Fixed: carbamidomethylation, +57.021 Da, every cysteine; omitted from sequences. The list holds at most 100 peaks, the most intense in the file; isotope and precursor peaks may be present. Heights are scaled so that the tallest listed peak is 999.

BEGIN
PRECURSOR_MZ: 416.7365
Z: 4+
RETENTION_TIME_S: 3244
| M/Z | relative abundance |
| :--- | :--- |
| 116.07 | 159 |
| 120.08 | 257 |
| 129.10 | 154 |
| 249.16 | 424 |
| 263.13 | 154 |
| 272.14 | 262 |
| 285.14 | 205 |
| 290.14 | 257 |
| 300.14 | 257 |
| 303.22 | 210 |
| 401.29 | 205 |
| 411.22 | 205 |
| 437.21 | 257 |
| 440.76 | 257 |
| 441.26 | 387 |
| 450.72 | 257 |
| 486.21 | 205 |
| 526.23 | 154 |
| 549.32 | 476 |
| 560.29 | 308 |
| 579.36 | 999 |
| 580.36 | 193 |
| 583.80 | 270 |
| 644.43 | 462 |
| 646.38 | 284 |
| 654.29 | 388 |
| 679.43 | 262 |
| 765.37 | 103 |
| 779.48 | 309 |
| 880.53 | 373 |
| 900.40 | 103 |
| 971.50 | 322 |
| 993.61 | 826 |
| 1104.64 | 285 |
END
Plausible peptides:
#1 GKWNGQITTVYIRK (90%)
Modified residues: none
Formula: C76H122N22O20
Monoisotopic mass: 1662.9206 Da
Error: -2.2 ppm
Bond coverage: 6 of 13
Protein: Otoferlin (D915_003628, A0A4E0S279)
Taxon: Fasciola hepatica
Observed mass: 1662.917 Da
Order taken from the database: G1-G5, T9-V10, Y11-I12, R13-K14
Interpreted peaks:
303.22	y2+
579.36	y4+
779.48	y6+
880.53	y7+
993.61	y8+
272.14	b5++
1104.64	y9-NH3+
526.23	b5-NH3+
263.13	b5-H2O++
654.29	b6-NH3+
486.21	internal WNGQ
580.36	y4+ isotope

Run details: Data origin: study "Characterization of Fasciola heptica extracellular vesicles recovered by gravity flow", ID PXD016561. Source species: Fasciola hepatica. The study characterises the protein cargo of extracellular vesicles released in vitro by adult Fasciola hepatica and isolated by a gravity flow dialysis method, comparing it with vesicles from differential centrifugation, and tests their immunomodulatory effects on murine dendritic cells. The deposited data are a shotgun proteomics identification of the gravity-flow vesicles. Extracellular vesicles from 5 h adult worm excretory-secretory culture, concentrated by gravity flow dialysis (1000 kDa) and 0.2 µm filtered; in-solution trypsin digestion, C18 stage tip, nanoLC-ESI-MS/MS on Orbitrap Fusion, Mascot/Scaffold search. Conditions of this sample: material: extracellular vesicles from excretory-secretory products; time: adult stage, 5 h culture; extract: gravity flow dialysis isolation. Enzyme used for proteolysis: trypsin.